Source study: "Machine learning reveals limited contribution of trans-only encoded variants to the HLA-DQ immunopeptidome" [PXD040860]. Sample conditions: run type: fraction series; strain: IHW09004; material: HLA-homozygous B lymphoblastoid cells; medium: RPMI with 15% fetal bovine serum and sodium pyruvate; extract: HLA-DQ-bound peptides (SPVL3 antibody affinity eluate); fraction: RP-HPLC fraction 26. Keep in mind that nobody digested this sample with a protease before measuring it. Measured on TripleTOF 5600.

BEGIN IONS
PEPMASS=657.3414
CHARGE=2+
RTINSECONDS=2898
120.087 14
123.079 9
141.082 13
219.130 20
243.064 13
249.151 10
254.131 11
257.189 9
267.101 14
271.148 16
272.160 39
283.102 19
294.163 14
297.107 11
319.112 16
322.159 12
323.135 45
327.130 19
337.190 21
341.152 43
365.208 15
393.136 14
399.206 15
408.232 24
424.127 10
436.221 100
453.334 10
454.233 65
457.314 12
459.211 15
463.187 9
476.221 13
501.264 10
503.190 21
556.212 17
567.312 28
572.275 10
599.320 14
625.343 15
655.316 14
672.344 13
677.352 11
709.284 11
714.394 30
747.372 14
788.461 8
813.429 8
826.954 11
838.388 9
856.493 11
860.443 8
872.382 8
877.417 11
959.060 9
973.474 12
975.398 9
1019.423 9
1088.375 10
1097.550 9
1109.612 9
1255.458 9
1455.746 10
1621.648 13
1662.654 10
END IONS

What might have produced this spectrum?
[Gln->pyro-Glu]-QAASLLFVDNPVG [secure, 99%]

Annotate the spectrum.
  272.160 y3
  323.135 b4-H2O
  327.130 int DNP
  341.152 b4
  436.221 b5-H2O
  454.233 b5
  476.221 int FVDN
  567.312 b6
  714.394 b7
  747.372 y7
  813.429 b8
  860.443 y8

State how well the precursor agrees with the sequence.
The calculated m/z is 657.3404, so the error is +1.5 ppm.

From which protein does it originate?
Retinoid-inducible serine carboxypeptidase (SCPEP1, Q9HB40), residues 107 to 119.